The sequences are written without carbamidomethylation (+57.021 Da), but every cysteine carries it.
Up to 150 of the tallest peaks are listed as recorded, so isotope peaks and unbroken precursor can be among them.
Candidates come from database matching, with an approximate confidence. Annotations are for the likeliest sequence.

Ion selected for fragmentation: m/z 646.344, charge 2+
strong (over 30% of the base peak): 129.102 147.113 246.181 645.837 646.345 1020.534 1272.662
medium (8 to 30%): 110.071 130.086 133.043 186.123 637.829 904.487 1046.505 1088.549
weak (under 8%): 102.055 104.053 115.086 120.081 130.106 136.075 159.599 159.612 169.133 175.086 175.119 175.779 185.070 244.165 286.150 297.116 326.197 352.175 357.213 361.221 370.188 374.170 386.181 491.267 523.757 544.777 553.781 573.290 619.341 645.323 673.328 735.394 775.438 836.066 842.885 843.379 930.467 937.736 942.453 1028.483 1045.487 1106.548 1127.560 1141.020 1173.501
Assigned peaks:
147.113 → y1
246.181 → y2
619.341 → y5
775.438 → y6
904.487 → y7
1106.548 → y8
553.781 → y8(2+)
186.123 → b2
1046.505 → b8
523.757 → b8(2+)
573.290 → b9(2+)
129.102 → y1-H2O
130.086 → y1-NH3
357.213 → y3-H2O
1088.549 → y8-H2O
544.777 → y8-H2O(2+)
370.188 → b3-H2O
1028.483 → b8-H2O
1127.560 → b9-H2O
637.829 → parent-NH3(2+)
646.345 → parent(2+)
286.150 → ER internal
374.170 → PFE internal
102.055 → immonium E
120.081 → immonium F
130.106 → y1-H2O isotope
Putative peptide: GKW[Oxidation]ERPFEVK
Confidence: good
Molecular formula: C60H90N16O16; Theoretical neutral mass: 1290.6721 Da; Explained intensity: 64%; Bonds covered: 6 of 9; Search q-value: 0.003; Protein match: Alpha-1-antitrypsin (SERPINA1, P01009); Taxon: Homo sapiens; Measured neutral mass: 1290.673 Da; Residues the ladder does not order: G1-K2, P6-E8

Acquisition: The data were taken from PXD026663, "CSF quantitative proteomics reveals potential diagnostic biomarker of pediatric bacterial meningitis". Source organism: Homo sapiens. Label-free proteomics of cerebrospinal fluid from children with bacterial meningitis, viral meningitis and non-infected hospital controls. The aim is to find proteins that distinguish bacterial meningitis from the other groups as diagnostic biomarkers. Sample details: material: cerebrospinal fluid. Digestion: trypsin. The measurements were made on Q Exactive. Processing: isotope clusters collapsed and converted to charge 1; other peaks left as measured.